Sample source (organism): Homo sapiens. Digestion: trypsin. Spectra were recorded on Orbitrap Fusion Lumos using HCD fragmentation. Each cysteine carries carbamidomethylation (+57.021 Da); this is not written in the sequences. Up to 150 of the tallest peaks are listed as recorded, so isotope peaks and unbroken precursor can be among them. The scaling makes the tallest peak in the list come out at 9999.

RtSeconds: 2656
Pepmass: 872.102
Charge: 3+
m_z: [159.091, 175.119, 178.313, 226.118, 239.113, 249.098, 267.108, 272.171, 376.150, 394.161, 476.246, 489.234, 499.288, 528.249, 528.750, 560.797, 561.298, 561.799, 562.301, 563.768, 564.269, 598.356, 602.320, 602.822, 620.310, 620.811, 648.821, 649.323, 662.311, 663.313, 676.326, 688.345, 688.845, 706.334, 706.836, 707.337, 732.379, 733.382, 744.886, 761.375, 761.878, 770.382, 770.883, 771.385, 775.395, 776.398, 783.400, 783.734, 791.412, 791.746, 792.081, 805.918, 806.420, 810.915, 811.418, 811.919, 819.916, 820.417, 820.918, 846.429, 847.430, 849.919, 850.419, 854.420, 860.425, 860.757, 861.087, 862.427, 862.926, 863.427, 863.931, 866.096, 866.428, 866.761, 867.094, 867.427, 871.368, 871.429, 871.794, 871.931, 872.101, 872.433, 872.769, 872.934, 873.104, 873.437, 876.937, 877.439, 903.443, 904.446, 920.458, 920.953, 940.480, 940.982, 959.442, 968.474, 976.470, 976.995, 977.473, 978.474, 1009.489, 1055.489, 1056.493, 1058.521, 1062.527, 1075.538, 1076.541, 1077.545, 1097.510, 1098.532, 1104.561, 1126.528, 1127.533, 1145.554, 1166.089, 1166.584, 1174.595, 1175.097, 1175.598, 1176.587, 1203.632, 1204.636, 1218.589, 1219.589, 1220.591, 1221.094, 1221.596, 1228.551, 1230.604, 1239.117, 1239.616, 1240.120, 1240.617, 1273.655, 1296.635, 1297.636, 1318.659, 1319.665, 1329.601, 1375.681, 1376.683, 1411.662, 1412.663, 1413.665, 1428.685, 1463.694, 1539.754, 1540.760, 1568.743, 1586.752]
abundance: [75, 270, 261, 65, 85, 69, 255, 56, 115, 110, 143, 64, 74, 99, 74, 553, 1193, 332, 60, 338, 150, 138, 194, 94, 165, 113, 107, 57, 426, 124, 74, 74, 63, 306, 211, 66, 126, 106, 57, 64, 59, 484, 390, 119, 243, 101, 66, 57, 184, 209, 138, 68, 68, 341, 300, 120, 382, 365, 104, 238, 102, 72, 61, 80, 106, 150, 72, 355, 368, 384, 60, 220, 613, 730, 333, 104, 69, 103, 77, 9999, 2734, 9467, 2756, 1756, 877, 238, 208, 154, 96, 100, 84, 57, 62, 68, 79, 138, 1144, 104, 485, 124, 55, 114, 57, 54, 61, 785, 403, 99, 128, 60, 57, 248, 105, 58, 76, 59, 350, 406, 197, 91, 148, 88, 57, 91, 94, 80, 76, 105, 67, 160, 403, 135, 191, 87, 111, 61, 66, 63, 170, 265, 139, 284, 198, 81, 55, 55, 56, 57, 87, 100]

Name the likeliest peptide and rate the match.
1. HEGFERDLAALGDKVNSLGETAER - 99%

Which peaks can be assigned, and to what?
precursor+++ (872.101), y9 (976.470), y10 (1075.538), precursor-NH3+++ M+1 (866.761), precursor-NH3+++ (866.428), y9 M+1 (977.473), b14++ (770.382), y6 (662.311), y22++ M+1 (1175.097), y10 M+1 (1076.541), b11 (1239.616), b14++ M+1 (770.883), y8 M+1 (863.427), b15++ (819.916), b15++ M+1 (820.417), y8 (862.427), y22++ (1174.595), b15-H2O++ (810.915), b10++ (563.768), precursor-NH3+++ M+2 (867.094), b13++ (706.334), b15-H2O++ M+1 (811.418), b13 (1411.662), y1 (175.119), y13 (1375.681), b2 (267.108), b10 (1126.528), y7 (775.395), precursor-H2O+++ (866.096), b13++ M+1 (706.836), b16++ (876.937), b13 M+1 (1412.663), y22++ M+2 (1175.598), y11++ (602.320), b11 M+1 (1240.617), b11++ (620.310), y23++ (1239.117), b16++ M+1 (877.439), b10++ M+1 (564.269), y11 (1203.632), y4 (476.246), y13 M+1 (1376.683), b18-NH3++ (968.474), y9 M+2 (978.474), y6 M+1 (663.313), b15-H2O++ M+2 (811.919), b14++ M+2 (771.385), b9 (1055.489), b11++ M+1 (620.811), b12 (1296.635), b12++ (648.821), b10 M+1 (1127.533), b15++ M+2 (820.918), b18++ (976.995), precursor-NH3+++ M+3 (867.427), y7 M+1 (776.398), b9++ (528.249), y10 M+2 (1077.545), y11++ M+1 (602.822), b23++ (1220.591), y11 M+1 (1204.636), a2 (239.113), b17++ (920.458), b13 M+2 (1413.665), b23++ M+1 (1221.094), y9-NH3 (959.442), b23++ M+2 (1221.596), y22-NH3++ (1166.089), y13++ (688.345), b9++ M+1 (528.750), b2-H2O (249.098), y12 (1318.659), b13++ M+2 (707.337), y22+++ (783.400), b14-H2O++ (761.375), y13++ M+1 (688.845), y12 M+1 (1319.665), b12 M+1 (1297.636), a10 (1098.532), y22-NH3++ M+1 (1166.584), b14-H2O++ M+1 (761.878), y22+++ M+1 (783.734), b12++ M+1 (649.323), b17++ M+1 (920.953), y14++ (744.886), b9 M+1 (1056.493), b14 M+1 (1540.760), b14 (1539.754), y10-NH3 (1058.521)